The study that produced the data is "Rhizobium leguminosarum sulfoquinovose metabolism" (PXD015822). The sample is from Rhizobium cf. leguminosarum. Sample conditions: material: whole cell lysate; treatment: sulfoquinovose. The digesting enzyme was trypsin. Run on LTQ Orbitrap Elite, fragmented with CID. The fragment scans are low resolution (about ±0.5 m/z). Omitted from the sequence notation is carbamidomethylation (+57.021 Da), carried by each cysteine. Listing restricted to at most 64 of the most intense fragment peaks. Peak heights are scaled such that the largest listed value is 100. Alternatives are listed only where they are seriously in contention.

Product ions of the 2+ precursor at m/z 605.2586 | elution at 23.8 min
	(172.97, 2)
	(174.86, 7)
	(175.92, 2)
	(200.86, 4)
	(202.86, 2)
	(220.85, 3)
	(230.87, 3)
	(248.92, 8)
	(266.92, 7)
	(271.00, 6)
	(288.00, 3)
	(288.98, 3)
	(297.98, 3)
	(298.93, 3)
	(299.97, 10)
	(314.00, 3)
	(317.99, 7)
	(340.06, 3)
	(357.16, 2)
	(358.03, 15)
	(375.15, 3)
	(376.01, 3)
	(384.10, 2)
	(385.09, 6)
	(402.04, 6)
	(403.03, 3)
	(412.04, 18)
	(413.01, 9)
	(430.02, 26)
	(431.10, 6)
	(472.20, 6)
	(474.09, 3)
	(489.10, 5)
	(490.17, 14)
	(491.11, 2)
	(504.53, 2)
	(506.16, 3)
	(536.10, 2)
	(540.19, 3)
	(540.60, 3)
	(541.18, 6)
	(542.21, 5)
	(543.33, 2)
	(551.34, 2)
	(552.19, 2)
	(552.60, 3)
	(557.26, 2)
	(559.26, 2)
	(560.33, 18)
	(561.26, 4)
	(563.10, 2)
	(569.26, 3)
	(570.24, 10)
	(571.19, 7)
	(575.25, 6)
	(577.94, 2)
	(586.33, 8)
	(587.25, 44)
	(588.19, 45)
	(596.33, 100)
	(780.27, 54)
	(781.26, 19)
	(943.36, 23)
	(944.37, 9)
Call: EHYPFCSNR
Match confidence: 0.99
Calculated mass: 1208.5033 Da
Intensity explained: 52%
Bonds covered: 5 of 8
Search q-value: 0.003
Precursor neutral mass: 1208.503 Da
Labelled peaks:
	(172.97, 2) (n/a)
	(174.86, 7) (y(1))
	(175.92, 2) (n/a)
	(200.86, 4) (n/a)
	(202.86, 2) (n/a)
	(220.85, 3) (n/a)
	(230.87, 3) (n/a)
	(248.92, 8) (b(2)-H2O)
	(266.92, 7) (b(2))
	(271.00, 6) (y(2)-H2O)
	(288.00, 3) (n/a)
	(288.98, 3) (n/a)
	(297.98, 3) (n/a)
	(298.93, 3) (n/a)
	(299.97, 10) (n/a)
	(314.00, 3) (n/a)
	(317.99, 7) (n/a)
	(340.06, 3) (n/a)
	(357.16, 2) (n/a)
	(358.03, 15) (y(3)-H2O)
	(375.15, 3) (n/a)
	(376.01, 3) (y(3))
	(384.10, 2) (n/a)
	(385.09, 6) (n/a)
	(402.04, 6) (a(3))
	(403.03, 3) (n/a)
	(412.04, 18) (b(3)-H2O)
	(413.01, 9) (n/a)
	(430.02, 26) (b(3))
	(431.10, 6) (b(3) isotope)
	(472.20, 6) (n/a)
	(474.09, 3) (n/a)
	(489.10, 5) (n/a)
	(490.17, 14) (n/a)
	(491.11, 2) (n/a)
	(504.53, 2) (n/a)
	(506.16, 3) (n/a)
	(536.10, 2) (y(4))
	(540.19, 3) (n/a)
	(540.60, 3) (n/a)
	(541.18, 6) (n/a)
	(542.21, 5) (n/a)
	(543.33, 2) (n/a)
	(551.34, 2) (n/a)
	(552.19, 2) (n/a)
	(552.60, 3) (n/a)
	(557.26, 2) (n/a)
	(559.26, 2) (n/a)
	(560.33, 18) (n/a)
	(561.26, 4) (n/a)
	(563.10, 2) (n/a)
	(569.26, 3) (n/a)
	(570.24, 10) (n/a)
	(571.19, 7) (n/a)
	(575.25, 6) (n/a)
	(577.94, 2) (n/a)
	(586.33, 8) (n/a)
	(587.25, 44) (n/a)
	(588.19, 45) (n/a)
	(596.33, 100) (parent-H2O 2+)
	(780.27, 54) (y(6))
	(781.26, 19) (y(6) isotope)
	(943.36, 23) (y(7))
	(944.37, 9) (y(7) isotope)